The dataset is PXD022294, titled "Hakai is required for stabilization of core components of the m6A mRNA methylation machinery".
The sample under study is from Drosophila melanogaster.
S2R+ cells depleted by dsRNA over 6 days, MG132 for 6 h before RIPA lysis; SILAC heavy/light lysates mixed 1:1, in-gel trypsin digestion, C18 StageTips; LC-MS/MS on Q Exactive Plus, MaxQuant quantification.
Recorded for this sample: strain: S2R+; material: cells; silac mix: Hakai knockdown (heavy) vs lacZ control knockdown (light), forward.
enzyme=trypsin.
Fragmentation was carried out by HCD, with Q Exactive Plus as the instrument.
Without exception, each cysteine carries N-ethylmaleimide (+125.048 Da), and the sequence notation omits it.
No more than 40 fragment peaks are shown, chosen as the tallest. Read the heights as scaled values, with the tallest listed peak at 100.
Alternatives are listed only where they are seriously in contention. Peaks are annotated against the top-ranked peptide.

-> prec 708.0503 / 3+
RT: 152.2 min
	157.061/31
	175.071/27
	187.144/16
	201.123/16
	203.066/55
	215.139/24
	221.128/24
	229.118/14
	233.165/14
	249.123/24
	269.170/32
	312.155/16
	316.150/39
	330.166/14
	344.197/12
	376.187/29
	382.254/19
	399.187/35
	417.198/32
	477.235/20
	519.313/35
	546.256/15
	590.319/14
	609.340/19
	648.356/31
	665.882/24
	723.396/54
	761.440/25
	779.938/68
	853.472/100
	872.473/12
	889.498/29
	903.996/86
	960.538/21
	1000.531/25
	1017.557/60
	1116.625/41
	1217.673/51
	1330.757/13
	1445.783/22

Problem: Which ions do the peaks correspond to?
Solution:
y2 +NK(+8.01) 269.17
y3 +L 382.25
y4 +H 519.31
y5 +E 648.36
y6 +I 761.44
y7 +Q 889.50
y8 +Q 1017.56
y9 +V 1116.63
y10 +T 1217.67
y10²⁺ 609.34
y11 +L 1330.76
y11²⁺ 665.88
y12 +D 1445.78
y12²⁺ 723.40
y13²⁺ +L 779.94
y14²⁺ +F 853.47
y15²⁺ +T 904.00
y16²⁺ +L 960.54
b2 +SD 203.07
b3 +L 316.15
b4 +T 417.20
y7-NH3 872.47
y8-NH3 1000.53
b4-H2O 399.19
b5-H2O 546.26
a2 175.07
LT-CO internal 187.14
TV internal 201.12
LT internal 215.14
TF-CO internal 221.13
DL internal 229.12
TF internal 249.12
DLT-H2O internal 312.16
DLT internal 330.17
FLD internal 376.19
DLTF internal 477.24

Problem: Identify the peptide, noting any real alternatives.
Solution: SDLTFLDLTVQQIEHLNK(+8.01)
Assignment confidence: 0.99
Competing matches: none

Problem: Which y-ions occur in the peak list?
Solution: y2, y3, y4, y5, y6, y7, y8, y9, y10, y11, y12, y13, y14, y15 and y16.